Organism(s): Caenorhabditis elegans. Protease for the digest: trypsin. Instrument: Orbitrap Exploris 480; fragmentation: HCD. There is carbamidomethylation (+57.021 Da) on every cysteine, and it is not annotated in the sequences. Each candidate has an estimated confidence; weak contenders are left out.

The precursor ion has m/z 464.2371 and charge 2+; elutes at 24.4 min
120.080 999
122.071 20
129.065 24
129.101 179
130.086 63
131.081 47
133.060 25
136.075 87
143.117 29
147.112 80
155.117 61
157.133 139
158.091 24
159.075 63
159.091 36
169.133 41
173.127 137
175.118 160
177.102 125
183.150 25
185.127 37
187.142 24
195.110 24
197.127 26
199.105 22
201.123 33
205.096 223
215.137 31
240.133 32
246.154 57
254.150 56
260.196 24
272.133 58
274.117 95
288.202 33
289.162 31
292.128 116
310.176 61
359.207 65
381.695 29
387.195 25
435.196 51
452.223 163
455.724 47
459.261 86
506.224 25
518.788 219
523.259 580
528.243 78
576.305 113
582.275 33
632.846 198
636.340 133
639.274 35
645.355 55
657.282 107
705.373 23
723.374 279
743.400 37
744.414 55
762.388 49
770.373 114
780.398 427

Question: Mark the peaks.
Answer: 120.080: F immonium; 136.075: Y immonium; 157.133: int. IA-CO; 158.091: y1-NH3; 173.127: int. SI-CO; 175.118: y1; 177.102: a2; 185.127: int. IA; 201.123: int. SI; 205.096: b2; 272.133: y2-NH3; 274.117: b3-H2O; 289.162: y2; 292.128: b3; 381.695: y7-H2O^2; 435.196: y3-NH3; 452.223: y3; 455.724: precursor-NH3^2; 523.259: y4; 636.340: y5; 723.374: y6; 762.388: y7-H2O; 780.398: y7

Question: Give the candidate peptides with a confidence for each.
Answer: FGSIAYNR [0.99]